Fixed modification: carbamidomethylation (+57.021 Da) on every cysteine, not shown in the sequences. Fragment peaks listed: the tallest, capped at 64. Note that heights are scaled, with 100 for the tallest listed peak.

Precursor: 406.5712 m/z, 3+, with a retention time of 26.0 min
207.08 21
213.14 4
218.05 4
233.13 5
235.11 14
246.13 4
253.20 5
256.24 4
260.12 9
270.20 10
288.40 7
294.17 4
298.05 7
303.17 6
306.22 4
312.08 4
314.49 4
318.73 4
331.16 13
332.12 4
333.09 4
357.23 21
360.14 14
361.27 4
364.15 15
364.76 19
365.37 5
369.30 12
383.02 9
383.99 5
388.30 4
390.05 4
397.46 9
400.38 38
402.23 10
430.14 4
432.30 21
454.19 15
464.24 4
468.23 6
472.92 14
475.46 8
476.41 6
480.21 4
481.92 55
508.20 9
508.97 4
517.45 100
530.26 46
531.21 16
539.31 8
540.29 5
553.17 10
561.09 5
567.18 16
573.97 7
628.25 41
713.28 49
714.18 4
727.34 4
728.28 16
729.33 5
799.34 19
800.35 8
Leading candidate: ALAYAK(but)GIGGAR, very likely, 90%
Modified residues: butyrylation on K6
Calculated mass: 1216.6928 Da
Precursor mass error: -0.8 ppm
From protein: Ketol-acid reductoisomerase (NADP(+)) (ilvC, P37253)
Organism: Bacillus subtilis
Neutral mass: 1216.692 Da
Peak annotations:
207.08 21 ?
213.14 4 ?
218.05 4 ?
233.13 5 ?
235.11 14 ?
246.13 4 y2
253.20 5 ?
256.24 4 ?
260.12 9 ?
270.20 10 ?
288.40 7 ?
294.17 4 ?
298.05 7 ?
303.17 6 y3
306.22 4 ?
312.08 4 ?
314.49 4 ?
318.73 4 ?
331.16 13 ?
332.12 4 ?
333.09 4 ?
357.23 21 ?
360.14 14 y4
361.27 4 y4 M+1
364.15 15 ?
364.76 19 ?
365.37 5 ?
369.30 12 ?
383.02 9 y11^3
383.99 5 ?
388.30 4 ?
390.05 4 ?
397.46 9 ?
400.38 38 y8^2
402.23 10 ?
430.14 4 ?
432.30 21 ?
454.19 15 ?
464.24 4 ?
468.23 6 ?
472.92 14 ?
475.46 8 ?
476.41 6 ?
480.21 4 ?
481.92 55 y9^2
508.20 9 ?
508.97 4 ?
517.45 100 y10^2
530.26 46 y6
531.21 16 y6 M+1
539.31 8 ?
540.29 5 ?
553.17 10 ?
561.09 5 ?
567.18 16 ?
573.97 7 ?
628.25 41 ?
713.28 49 ?
714.18 4 ?
727.34 4 ?
728.28 16 y7
729.33 5 y7 M+1
799.34 19 y8
800.35 8 y8 M+1

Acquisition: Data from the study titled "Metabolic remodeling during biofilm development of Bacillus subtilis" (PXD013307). Organism of origin: Bacillus subtilis subsp. subtilis NCIB 3610 = ATCC 6051 = DSM 10. The sample: strain: NCIB 3610; material: pellicle biofilm cells; time: 28 h. Proteolytic enzyme: trypsin. MS/MS fragmentation: HCD. Fragment m/z values are accurate only to about 0.5.